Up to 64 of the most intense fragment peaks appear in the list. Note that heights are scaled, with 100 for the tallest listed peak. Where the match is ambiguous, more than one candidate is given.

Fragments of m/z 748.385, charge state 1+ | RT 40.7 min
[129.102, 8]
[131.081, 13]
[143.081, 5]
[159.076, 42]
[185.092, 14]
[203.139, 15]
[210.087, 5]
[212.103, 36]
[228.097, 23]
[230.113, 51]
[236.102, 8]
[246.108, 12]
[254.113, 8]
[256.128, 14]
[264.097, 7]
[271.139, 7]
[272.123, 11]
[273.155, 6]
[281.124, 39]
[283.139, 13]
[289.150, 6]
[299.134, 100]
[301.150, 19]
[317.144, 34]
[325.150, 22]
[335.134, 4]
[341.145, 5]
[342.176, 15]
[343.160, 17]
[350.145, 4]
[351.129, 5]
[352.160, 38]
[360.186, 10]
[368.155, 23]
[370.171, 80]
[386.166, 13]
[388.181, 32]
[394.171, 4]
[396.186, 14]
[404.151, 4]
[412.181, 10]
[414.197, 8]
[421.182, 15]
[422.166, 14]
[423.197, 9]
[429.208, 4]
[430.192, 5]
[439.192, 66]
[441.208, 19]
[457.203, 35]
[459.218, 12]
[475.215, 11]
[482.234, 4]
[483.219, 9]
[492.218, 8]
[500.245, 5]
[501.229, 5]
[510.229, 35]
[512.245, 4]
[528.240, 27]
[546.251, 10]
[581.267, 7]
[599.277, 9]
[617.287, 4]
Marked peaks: a2 131.081, internal AA 143.081, b2 159.076, y2 203.139, internal SAS-H2O 228.097, b3 230.113, internal SAS 246.108, a4 289.150, b4-H2O 299.134, internal AASA 301.150, b4 317.144, a5 360.186, b5-H2O 370.171, b5 388.181, b6-H2O 457.203, b6 475.215, b7-H2O 528.240, b7 546.251, b8-H2O 599.277, b8 617.287
Ranked matches:
#1 SAASASAAL: 90%
#2 AASSASAIA: 5%
The fragments do not clearly separate these candidates.
Calculated monoisotopic mass: 747.3763 Da | Share of listed intensity explained: 48% | Bonds covered: 7 of 8 | From protein: Transcription factor SOX-4 (SOX4, Q06945) | Location: 273-281 | Observed mass: 747.378 Da | Order not shown by the fragments: S1-A2

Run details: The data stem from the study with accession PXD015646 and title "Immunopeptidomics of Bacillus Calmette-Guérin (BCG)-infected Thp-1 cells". The sample: organism: Homo sapiens infected with Mycobacterium bovis BCG; strain: THP-1; material: macrophage-like cells (PMA-differentiated); treatment: infection with BCG-GFP; extract: HLA class I-bound peptides (W6/32 immunoprecipitation); fraction: pooled even HPLC fractions. Which protease was used? None; the peptides were measured undigested. Source instrument: Orbitrap Fusion Lumos.